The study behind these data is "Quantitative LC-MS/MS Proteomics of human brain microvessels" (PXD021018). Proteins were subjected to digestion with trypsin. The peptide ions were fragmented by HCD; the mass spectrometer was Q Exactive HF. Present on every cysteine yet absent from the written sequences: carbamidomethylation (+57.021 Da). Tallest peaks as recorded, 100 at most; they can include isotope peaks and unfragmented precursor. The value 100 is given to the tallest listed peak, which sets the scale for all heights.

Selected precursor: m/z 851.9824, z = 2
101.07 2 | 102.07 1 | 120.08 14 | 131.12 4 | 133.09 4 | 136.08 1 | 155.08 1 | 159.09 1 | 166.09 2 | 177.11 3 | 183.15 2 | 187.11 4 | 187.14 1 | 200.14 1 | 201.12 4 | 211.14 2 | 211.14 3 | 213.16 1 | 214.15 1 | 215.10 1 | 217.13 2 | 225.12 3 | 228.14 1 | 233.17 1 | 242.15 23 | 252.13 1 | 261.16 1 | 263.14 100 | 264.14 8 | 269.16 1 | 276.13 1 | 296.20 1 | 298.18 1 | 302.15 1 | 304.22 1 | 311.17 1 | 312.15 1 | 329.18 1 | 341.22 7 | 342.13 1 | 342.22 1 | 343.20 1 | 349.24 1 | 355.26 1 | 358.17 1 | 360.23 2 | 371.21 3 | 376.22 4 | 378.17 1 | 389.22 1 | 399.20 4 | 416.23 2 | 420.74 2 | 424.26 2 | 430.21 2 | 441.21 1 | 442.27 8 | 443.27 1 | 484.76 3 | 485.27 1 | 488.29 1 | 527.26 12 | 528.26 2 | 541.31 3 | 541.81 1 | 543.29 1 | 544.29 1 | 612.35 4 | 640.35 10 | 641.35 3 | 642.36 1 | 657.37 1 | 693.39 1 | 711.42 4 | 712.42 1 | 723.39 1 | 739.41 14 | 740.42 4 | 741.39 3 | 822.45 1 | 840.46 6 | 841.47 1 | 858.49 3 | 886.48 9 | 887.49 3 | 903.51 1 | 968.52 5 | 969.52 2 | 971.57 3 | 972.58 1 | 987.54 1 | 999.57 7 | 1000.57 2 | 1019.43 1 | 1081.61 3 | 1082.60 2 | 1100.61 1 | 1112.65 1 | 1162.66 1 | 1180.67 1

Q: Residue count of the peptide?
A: 15 residues.

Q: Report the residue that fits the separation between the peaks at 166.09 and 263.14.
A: The step is 97.05; proline (P) has residue mass 97.05 and matches it.

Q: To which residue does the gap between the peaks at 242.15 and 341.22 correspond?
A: The gap equals 99.07 and corresponds to valine (V), which has a residue mass of 99.07.

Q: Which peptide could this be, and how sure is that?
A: IQVTPPGFQLVFLPF - firm, 99%

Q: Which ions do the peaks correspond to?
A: [(101.07, "imm. Q"), (120.08, "imm. F"), (155.08, "internal-PG"), (166.09, "y1"), (183.15, "internal-LP-CO"), (200.14, "internal-QV-CO"), (201.12, "internal-VT"), (211.14, "internal-LP"), (213.16, "internal-LV"), (214.15, "a2"), (225.12, "b2-NH3"), (228.14, "internal-QV"), (233.17, "internal-FL-CO"), (242.15, "b2"), (252.13, "internal-PPG"), (261.16, "internal-FL"), (263.14, "y2"), (264.14, "y2 iso1"), (276.13, "internal-FQ"), (298.18, "internal-VTP"), (302.15, "internal-PGF"), (311.17, "internal-QVT-H2O"), (329.18, "internal-QVT"), (341.22, "b3"), (342.22, "b3 iso1"), (360.23, "internal-LVF"), (376.22, "y3"), (389.22, "internal-FQL"), (399.20, "internal-PPGF"), (424.26, "b4-H2O"), (430.21, "internal-PGFQ"), (442.27, "b4"), (443.27, "b4 iso1"), (488.29, "internal-FQLV"), (527.26, "internal-PPGFQ"), (528.26, "internal-PPGFQ iso1"), (543.29, "internal-PGFQL"), (640.35, "internal-PPGFQL"), (641.35, "internal-PPGFQL iso1"), (642.36, "internal-PGFQLV"), (693.39, "b7"), (822.45, "b8-H2O"), (840.46, "b8"), (841.47, "b8 iso1"), (968.52, "b9"), (969.52, "b9 iso1"), (1081.61, "b10"), (1082.60, "b10 iso1"), (1162.66, "b11-H2O"), (1180.67, "b11")]

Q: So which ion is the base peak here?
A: The m/z 263.14 peak is y2, meaning the last 2 residues (PF), charge 1+.

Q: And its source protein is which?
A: X-ray repair cross-complementing protein 6 (XRCC6, P12956), residues 425 to 439.

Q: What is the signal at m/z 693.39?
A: The peak at m/z 693.39 is the ion b7, which here means the first 7 residues (IQVTPPG), charge 1+.

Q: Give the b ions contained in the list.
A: b2, b3, b4, b7, b8, b9, b10 and b11.